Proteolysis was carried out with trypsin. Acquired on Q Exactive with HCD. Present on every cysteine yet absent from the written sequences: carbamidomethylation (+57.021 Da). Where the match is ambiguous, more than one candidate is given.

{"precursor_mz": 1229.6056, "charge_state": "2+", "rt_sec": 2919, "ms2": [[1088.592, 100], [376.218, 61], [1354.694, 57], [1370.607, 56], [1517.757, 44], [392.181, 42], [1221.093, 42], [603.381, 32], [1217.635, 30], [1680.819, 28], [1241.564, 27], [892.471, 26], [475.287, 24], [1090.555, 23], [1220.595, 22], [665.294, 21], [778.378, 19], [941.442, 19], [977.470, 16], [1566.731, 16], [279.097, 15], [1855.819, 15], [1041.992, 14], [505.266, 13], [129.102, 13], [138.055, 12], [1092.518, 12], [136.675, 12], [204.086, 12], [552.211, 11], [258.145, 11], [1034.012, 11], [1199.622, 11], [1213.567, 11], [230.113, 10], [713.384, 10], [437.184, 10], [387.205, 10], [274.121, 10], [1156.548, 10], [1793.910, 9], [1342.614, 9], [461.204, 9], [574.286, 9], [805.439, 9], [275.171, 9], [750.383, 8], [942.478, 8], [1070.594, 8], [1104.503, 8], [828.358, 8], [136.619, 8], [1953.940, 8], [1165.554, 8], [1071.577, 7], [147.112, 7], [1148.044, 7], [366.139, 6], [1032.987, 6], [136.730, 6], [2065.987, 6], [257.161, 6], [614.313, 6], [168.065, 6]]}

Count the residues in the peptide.
The peptide has 20 residues.

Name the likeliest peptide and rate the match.
YDLLCLYYHEPVSSDKVTQK (confidence 99%)

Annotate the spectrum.
129.10 -> y1-18; 147.11 -> y1; 230.11 -> TQ internal; 257.16 -> y2-18; 258.15 -> y2-17; 274.12 -> LC internal; 275.17 -> y2; 279.10 -> b2; 376.22 -> y3; 387.21 -> LLC internal; 392.18 -> b3; 437.18 -> CLY internal; 475.29 -> y4; 505.27 -> b4; 603.38 -> y5; 614.31 -> PVSSDK internal; 665.29 -> b5; 750.38 -> y13-18^2+; 778.38 -> b6; 805.44 -> y7; 892.47 -> y8; 941.44 -> b7; 977.47 -> y16^2+; 1032.99 -> b17-18^2+; 1034.01 -> y17^2+; 1041.99 -> b17^2+; 1088.59 -> y10; 1090.56 -> y18^2+; 1092.52 -> b18^2+; 1104.50 -> b8; 1148.04 -> b19-17^2+; 1156.55 -> b19^2+; 1199.62 -> y11-18; 1213.57 -> a9; 1217.64 -> y11; 1220.60 -> precursor-18^2+; 1221.09 -> precursor-17^2+; 1241.56 -> b9; 1342.61 -> a10; 1354.69 -> y12; 1370.61 -> b10; 1517.76 -> y13; 1566.73 -> b12; 1680.82 -> y14; 1793.91 -> y15; 1855.82 -> b15; 1953.94 -> y16

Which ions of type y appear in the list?
y1, y2, y3, y4, y5, y7, y8, y10, y11, y12, y13, y14, y15, y16, y17 and y18.

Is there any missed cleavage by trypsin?
1, C-terminal to K16.